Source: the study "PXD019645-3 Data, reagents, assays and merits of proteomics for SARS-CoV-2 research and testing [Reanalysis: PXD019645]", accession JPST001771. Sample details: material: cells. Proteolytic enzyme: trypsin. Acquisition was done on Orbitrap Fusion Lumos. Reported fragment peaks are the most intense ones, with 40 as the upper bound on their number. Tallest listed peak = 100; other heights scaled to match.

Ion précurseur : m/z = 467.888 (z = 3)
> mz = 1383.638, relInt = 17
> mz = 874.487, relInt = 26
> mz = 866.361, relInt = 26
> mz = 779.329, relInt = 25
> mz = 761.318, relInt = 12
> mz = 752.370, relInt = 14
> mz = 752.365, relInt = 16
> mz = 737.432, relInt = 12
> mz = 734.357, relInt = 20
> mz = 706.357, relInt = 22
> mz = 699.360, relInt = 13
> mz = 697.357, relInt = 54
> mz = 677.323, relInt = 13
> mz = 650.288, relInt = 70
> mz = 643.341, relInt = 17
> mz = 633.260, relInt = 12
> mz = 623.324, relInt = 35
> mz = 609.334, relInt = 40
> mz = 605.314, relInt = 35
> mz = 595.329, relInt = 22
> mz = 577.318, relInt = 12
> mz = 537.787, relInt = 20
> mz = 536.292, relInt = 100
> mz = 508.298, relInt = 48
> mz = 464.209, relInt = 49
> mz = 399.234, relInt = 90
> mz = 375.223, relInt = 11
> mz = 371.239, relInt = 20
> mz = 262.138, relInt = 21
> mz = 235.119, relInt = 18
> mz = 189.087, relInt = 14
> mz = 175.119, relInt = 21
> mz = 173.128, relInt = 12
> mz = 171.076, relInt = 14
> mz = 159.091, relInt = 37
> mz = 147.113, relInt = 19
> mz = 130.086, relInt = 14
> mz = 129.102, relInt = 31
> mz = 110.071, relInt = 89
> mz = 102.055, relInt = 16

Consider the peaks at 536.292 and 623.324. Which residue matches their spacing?
For a gap of 87.032, the match is serine (S), with residue mass 87.032.

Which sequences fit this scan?
RLEHSEWDSSR
Probability: 99%

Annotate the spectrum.
102.055  imm. E
110.071  imm. H
159.091  imm. W
175.119  y1
371.239  a3
399.234  b3
464.209  y4
508.298  a4
536.292  b4
595.329  a5
605.314  b5-H2O
623.324  b5
633.260  y5-NH3
650.288  y5
734.357  b6-H2O
752.370  b6
761.318  y6-H2O
779.329  y6
866.361  y7

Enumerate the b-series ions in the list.
b3, b4, b5 and b6.

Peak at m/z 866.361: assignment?
m/z 866.361 is assigned as y7, that is, the last 7 residues (SEWDSSR), charge 1+.